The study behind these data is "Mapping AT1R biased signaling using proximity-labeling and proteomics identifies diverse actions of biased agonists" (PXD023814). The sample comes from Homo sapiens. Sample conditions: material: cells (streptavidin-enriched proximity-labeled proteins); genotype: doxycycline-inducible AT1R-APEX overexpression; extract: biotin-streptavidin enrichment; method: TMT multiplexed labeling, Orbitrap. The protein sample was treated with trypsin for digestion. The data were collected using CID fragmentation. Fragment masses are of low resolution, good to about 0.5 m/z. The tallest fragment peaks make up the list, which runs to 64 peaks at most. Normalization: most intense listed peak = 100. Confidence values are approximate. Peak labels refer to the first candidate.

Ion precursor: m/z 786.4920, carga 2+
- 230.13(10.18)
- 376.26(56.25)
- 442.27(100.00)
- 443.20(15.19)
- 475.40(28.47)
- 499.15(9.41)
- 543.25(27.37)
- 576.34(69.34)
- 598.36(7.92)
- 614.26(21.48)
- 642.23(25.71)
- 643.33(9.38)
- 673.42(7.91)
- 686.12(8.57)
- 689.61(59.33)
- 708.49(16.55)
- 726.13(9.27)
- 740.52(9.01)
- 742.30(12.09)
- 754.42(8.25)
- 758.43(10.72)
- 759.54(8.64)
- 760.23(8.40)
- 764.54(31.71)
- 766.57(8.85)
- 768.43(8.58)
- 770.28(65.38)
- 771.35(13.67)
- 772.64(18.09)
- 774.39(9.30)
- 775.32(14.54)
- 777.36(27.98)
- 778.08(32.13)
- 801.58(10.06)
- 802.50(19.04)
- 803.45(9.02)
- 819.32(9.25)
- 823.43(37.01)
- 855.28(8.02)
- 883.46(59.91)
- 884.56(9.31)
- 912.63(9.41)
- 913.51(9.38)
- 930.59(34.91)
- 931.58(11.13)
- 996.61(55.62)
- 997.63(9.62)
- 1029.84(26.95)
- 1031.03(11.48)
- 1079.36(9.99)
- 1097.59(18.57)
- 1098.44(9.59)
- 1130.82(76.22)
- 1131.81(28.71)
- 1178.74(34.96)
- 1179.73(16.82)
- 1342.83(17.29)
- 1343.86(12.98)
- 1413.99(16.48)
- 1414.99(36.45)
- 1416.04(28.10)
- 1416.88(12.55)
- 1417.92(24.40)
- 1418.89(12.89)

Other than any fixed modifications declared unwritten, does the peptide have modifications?
Yep: a TMT 6/10/11-plex tag on the N-terminus and a TMT 6/10/11-plex tag on K10.

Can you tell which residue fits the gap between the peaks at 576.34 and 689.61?
The separation is 113.27, consistent with leucine or isoleucine (L/I) at residue mass 113.08.

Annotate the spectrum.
[(376.26, "y1"), (475.40, "y2"), (576.34, "y3"), (689.61, "y4"), (802.50, "y5"), (930.59, "y6"), (1130.82, "y8"), (442.27, "b2"), (543.25, "b3"), (642.23, "b4"), (770.28, "b5"), (883.46, "b6"), (996.61, "b7"), (1097.59, "b8"), (1178.74, "b9-H2O"), (614.26, "a4 or y9-H2O++"), (777.36, "prec-H2O++"), (443.20, "b2 isotope"), (643.33, "b4 isotope"), (771.35, "b5 isotope"), (803.45, "y5 isotope"), (884.56, "b6 isotope"), (931.58, "y6 isotope"), (997.63, "b7 isotope"), (1098.44, "b8 isotope"), (1131.81, "y8 isotope"), (1179.73, "b9-H2O isotope")]

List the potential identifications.
(+229.16)-PDTVQLLTVK(+229.16)
Reliability: 99%

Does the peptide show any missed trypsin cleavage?
Zero.

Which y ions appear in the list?
y1, y2, y3, y4, y5, y6 and y8.

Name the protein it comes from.
A-kinase anchor protein 12 (AKAP12, Q02952), residues 193 to 202.

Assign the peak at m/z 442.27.
m/z: 442.27 | Ion: b2 | Description: the first 2 residues (PD), charge 1+